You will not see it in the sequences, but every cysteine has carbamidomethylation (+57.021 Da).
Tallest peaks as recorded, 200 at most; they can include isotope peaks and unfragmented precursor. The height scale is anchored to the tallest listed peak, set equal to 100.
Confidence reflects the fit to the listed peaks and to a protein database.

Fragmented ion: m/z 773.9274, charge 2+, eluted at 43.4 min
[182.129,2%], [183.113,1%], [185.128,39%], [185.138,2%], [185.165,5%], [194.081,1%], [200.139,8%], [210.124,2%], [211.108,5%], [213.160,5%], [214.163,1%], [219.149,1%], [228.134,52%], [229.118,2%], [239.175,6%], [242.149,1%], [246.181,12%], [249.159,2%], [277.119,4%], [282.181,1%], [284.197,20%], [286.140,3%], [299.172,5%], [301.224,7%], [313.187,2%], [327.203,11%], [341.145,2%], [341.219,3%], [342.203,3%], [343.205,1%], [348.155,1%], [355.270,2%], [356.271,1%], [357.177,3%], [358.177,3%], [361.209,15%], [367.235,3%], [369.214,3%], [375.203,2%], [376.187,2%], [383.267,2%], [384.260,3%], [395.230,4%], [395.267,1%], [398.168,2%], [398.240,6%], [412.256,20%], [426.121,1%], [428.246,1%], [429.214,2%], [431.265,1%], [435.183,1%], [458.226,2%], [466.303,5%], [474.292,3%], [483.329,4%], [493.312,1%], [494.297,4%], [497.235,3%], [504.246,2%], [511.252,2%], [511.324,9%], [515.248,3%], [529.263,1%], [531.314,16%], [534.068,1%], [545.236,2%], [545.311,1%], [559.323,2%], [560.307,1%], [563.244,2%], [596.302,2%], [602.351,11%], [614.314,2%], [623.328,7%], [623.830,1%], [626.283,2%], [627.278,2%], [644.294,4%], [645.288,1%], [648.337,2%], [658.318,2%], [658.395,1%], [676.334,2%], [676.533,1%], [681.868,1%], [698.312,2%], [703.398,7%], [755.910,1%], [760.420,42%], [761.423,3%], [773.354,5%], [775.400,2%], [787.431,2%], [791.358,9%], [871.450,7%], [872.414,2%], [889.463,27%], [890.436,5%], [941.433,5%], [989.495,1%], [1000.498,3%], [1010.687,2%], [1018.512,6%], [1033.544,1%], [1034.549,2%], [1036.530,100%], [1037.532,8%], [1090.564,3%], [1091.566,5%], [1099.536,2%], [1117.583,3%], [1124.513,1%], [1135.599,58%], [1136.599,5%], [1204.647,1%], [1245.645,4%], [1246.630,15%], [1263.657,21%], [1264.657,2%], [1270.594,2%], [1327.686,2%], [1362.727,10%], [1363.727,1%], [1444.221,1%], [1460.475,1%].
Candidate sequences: {"AIVQVFEGTAGIDVK": "99%"}
Formula: C70H115N17O22
Calculated monoisotopic mass: 1545.8403 Da
Error: -0.0 ppm
Intensity explained: 78%
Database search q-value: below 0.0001
Protein match: Vacuolar proton pump subunit B (CTHT_0005300, G0RY39)
Residues: 65-79
Species: Chaetomium thermophilum
Observed mass: 1545.840 Da
Peak labels: b(2) at 185.128, internal IV-CO at 185.165, internal VQ-CO at 200.139, internal IV at 213.160, internal IV isotope at 214.163, internal VQ at 228.134, internal ID at 229.118, internal AGI at 242.149, y(2) at 246.181, internal FE at 277.119, b(3) at 284.197, internal GID at 286.140, internal VQV at 327.203, internal IVQ at 341.219, internal AGID at 357.177, internal VFE-H2O at 358.177, y(3) at 361.209, internal QVF at 375.203, internal VFE at 376.187, a(4) at 384.260, b(4)-NH3 at 395.230, b(4) at 412.256, y(4) at 474.292, a(5) at 483.329, b(5)-H2O at 493.312, b(5)-NH3 at 494.297, internal QVFE at 504.246, b(5) at 511.324, y(5) at 531.314, y(6) at 602.351, y(12)-H2O++ at 623.328, y(12)-H2O++ isotope at 623.830, b(6) at 658.395, y(13)++ at 681.868, y(7) at 703.398, y(8) at 760.420, y(8) isotope at 761.423, b(7) at 787.431, y(9)-H2O at 871.450, y(9) at 889.463, y(10)-H2O at 1018.512, y(10) at 1036.530, y(10) isotope at 1037.532, y(11)-H2O at 1117.583, y(11) at 1135.599, y(11) isotope at 1136.599, y(12)-H2O at 1245.645, y(12)-NH3 at 1246.630, y(12) at 1263.657, y(12) isotope at 1264.657, y(13) at 1362.727, y(13) isotope at 1363.727

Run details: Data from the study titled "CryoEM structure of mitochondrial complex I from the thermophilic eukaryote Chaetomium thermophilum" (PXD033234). The sample analysed here came from Thermochaetoides thermophila. Sample conditions: material: purified mitochondrial complex I. Enzyme used for proteolysis: trypsin. Tandem mass spectra were obtained on Orbitrap Fusion Lumos by means of HCD fragmentation.